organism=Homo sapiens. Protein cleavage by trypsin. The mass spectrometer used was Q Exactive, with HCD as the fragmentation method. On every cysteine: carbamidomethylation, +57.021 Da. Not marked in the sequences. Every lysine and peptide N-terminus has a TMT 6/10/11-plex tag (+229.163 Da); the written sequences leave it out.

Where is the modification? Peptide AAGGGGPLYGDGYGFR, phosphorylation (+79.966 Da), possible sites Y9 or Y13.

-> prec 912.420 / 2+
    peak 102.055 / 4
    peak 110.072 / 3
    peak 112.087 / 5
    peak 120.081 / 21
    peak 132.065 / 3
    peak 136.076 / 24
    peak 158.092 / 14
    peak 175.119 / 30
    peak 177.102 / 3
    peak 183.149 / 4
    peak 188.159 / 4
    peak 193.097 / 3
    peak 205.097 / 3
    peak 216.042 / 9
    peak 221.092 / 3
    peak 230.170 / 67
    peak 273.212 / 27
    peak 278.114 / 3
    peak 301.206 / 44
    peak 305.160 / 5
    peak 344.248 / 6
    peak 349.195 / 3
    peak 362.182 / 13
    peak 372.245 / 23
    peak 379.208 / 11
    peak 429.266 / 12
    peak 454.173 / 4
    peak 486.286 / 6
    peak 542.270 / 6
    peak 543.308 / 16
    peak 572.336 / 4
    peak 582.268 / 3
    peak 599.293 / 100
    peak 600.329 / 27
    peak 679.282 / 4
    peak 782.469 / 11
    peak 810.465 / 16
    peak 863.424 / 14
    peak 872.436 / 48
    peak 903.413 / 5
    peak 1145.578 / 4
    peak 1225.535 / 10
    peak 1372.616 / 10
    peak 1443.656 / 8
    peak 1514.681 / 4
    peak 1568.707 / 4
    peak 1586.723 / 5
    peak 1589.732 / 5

AAGGGGPLY(ph)GDGYGFR, with Y9 as the site. It is Y9, and not Y13, that fits y4 at 542.270, y5 at 599.293 and b11 at 1225.535.

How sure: 99%
Explained peaks:
ion	m/z
imm. R-NH3	112.087
imm. F	120.081
imm. Y	136.076
y1-NH3	158.092
y1	175.119
internal-GF-CO	177.102
internal-GY-CO	193.097
internal-GF	205.097
imm. Y(ph)	216.042
internal-GY	221.092
whole tag	230.170
a1	273.212
internal-GYG	278.114
b1	301.206
y2-NH3	305.160
a2	344.248
y3-NH3	362.182
b2	372.245
y3	379.208
b3	429.266
internal-PLY(ph)	454.173
b4	486.286
y4	542.270
b5	543.308
a6	572.336
y5-NH3	582.268
y5	599.293
b6	600.329
a8	782.469
b8	810.465
precursor-H3PO4(2+)	863.424
precursor-H2O(2+)	903.413
b11	1225.535